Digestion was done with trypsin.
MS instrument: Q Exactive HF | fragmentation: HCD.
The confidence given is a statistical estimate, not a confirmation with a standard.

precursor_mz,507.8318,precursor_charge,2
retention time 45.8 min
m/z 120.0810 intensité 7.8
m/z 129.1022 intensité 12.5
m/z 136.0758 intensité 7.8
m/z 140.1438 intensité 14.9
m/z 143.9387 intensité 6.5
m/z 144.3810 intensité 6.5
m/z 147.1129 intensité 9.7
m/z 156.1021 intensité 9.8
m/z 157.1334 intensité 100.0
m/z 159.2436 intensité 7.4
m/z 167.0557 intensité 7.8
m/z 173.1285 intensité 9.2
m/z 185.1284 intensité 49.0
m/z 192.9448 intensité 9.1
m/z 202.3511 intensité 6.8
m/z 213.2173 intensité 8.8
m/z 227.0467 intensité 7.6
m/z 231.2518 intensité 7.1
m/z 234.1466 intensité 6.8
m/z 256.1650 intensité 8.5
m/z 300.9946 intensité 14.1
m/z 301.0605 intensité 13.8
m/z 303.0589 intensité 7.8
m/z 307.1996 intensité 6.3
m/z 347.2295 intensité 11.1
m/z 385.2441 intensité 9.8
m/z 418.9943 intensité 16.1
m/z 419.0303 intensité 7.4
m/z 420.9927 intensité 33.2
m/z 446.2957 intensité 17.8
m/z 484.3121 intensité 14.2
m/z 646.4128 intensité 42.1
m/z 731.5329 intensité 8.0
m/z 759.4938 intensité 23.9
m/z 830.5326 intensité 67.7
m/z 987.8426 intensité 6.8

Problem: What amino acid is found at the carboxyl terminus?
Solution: K = lysine.

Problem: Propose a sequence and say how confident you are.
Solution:
* ALAIK[Lactyl]VLSK (90%)

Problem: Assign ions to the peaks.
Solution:
  157.13 a2
  830.53 y7
  185.13 b2
  646.41 y5
  759.49 y6
  446.30 y4
  484.31 AIK[Lactyl]V internal
  129.10 y1-18
  347.23 y3
  385.24 AIK[Lactyl] internal
  147.11 y1
  256.17 b3
  234.15 y2

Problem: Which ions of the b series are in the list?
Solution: b2 and b3.

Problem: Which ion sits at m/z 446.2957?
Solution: m/z 446.2957 represents y4, namely the last 4 residues (VLSK), charge 1+.

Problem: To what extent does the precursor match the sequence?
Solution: The theoretical m/z is 507.8315, which gives an error of +0.6 ppm.